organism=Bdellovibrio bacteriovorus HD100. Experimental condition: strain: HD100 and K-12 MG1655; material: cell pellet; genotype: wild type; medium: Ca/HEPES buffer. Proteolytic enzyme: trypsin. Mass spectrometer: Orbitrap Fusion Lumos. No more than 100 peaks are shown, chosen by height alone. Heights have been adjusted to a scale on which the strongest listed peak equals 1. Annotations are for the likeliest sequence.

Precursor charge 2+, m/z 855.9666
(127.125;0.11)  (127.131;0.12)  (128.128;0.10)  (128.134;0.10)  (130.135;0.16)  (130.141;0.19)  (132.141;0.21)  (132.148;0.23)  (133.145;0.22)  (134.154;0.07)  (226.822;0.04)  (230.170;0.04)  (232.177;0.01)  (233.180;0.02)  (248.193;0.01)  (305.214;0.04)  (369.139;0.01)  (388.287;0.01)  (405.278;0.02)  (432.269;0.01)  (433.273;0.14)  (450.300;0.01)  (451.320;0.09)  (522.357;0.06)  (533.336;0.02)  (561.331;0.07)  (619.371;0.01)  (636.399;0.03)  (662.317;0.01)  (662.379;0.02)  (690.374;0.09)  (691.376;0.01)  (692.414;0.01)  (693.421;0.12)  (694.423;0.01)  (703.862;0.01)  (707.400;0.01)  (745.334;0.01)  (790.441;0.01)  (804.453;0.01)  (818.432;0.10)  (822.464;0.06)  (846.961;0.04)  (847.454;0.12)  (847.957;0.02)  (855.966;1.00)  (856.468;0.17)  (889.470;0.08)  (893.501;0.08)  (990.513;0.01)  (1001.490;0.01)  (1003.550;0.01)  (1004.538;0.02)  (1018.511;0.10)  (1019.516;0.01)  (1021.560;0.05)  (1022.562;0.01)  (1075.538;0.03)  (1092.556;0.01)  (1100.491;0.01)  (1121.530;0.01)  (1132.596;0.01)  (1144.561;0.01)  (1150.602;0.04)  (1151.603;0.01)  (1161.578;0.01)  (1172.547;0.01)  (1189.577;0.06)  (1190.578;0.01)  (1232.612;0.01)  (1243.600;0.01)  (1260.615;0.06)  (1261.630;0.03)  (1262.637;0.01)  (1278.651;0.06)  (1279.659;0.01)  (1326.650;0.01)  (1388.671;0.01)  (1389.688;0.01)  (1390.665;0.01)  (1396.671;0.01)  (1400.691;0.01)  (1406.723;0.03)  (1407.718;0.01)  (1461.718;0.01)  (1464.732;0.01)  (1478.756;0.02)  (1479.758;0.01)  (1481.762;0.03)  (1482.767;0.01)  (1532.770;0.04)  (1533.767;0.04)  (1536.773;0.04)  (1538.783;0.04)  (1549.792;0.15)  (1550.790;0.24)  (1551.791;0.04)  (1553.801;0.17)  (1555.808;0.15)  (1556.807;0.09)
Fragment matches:
| m/z | ion |
|---|---|
| 451.320 | y1 |
| 522.357 | y2 |
| 636.399 | y3 |
| 693.421 | y4 |
| 822.464 | y5 |
| 893.501 | y6 |
| 1021.560 | y7 |
| 1150.602 | y8 |
| 1278.651 | y9 |
| 433.273 | b1 |
| 561.331 | b2 |
| 690.374 | b3 |
| 818.432 | b4 |
| 889.470 | b5 |
| 1018.511 | b6 |
| 1075.538 | b7 |
| 1189.577 | b8 |
| 1260.615 | b9 |
| 619.371 | y3-NH3 |
| 804.453 | y5-H2O |
| 1003.550 | y7-H2O |
| 1004.538 | y7-NH3 |
| 1132.596 | y8-H2O |
| 1001.490 | b6-NH3 |
| 1172.547 | b8-NH3 |
| 405.278 | a1 |
| 533.336 | a2 |
| 662.379 | a3 |
| 790.441 | a4 |
| 990.513 | a6 |
| 1161.578 | a8 |
| 1232.612 | a9 |
| 846.961 | precursor-H2O²⁺ |
| 847.454 | precursor-NH3²⁺ |
| 855.966 | precursor²⁺ |
| 305.214 | tag ion |
| 127.125 | reporter |
| 127.131 | reporter |
| 128.128 | reporter |
| 128.134 | reporter |
| 130.135 | reporter |
| 130.141 | reporter |
| 132.141 | reporter |
| 132.148 | reporter |
| 133.145 | reporter |
| 134.154 | reporter |
| 691.376 | b3 13C |
| 694.423 | y4 13C |
| 847.957 | precursor-NH3²⁺ 13C |
| 856.468 | precursor²⁺ 13C |
| 1019.516 | b6 13C |
| 1022.562 | y7 13C |
| 1151.603 | y8 13C |
| 1190.578 | b8 13C |
| 1261.630 | b9 13C |
| 1262.637 | b9 13C2 |
| 1279.659 | y9 13C |
Sequence: [TMTpro]-QQEQAEGNAK[TMTpro] (near certain, 99%)
PTMs: a TMTpro tag on the N-terminus and a TMTpro tag on K10
Calculated monoisotopic mass: 1709.9194 Da
Explained intensity: 76%
Protein match: Peptidyl-prolyl cis-trans isomerase (fkpA, Q6MK44)
Organism: Bdellovibrio bacteriovorus
Precursor neutral mass: 1709.919 Da
Residues whose order the peaks leave open: none